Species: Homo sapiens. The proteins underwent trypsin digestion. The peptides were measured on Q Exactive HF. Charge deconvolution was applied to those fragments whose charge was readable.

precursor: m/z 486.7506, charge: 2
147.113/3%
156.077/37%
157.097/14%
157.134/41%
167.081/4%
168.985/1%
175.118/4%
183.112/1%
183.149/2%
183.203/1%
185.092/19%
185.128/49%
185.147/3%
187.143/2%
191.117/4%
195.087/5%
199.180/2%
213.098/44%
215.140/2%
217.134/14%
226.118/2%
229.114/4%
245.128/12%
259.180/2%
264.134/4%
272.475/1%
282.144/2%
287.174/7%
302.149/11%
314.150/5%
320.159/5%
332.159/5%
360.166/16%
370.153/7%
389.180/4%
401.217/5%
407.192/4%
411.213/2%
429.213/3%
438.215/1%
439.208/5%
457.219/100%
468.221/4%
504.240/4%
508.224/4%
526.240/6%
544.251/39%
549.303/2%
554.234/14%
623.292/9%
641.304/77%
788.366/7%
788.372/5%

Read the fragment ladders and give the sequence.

The precursor ion (m/z 486.7506, charge 2+) has a neutral mass of 971.487 Da.

y series, C-terminal end first, starting from the mass of water plus a proton (19.018):
y1 156.077: +137.059 = H
y2 213.098: +57.021 = G
y3 360.166: +147.068 = F
y4 457.219: +97.053 = P
y5 544.251: +87.032 = S
y6 641.304: +97.053 = P
y7 788.372: +147.068 = F
From the end of the y ladder to the whole peptide (MH+): 184.12 = a gap consistent with A + L/I

What the steps support is <gap 184.12>FPSPFGH; they leave the rest open.

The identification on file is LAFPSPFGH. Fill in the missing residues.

184.12 = LA (calculated 184.121)
Whole peptide: calculated 971.487 Da, measured 971.487.

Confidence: 99%
Fragment assignments:
y1 156.077
int PS-CO 157.097
a2 157.134
int PS-H2O 167.081
int PS 185.092
b2 185.128
y2-H2O 195.087
y2 213.098
int FP-CO 217.134
y4 2+ 229.114
int FP 245.128
int PSP-H2O 264.134
int PSP 282.144
int PFG 302.149
int FPS-H2O 314.150
int FPS 332.159
y3 360.166
int SPFG 389.180
int FPSP 429.213
y4-H2O 439.208
y4 457.219
y5-H2O 526.240
y5 544.251
y6-H2O 623.292
y6 641.304
y7 788.372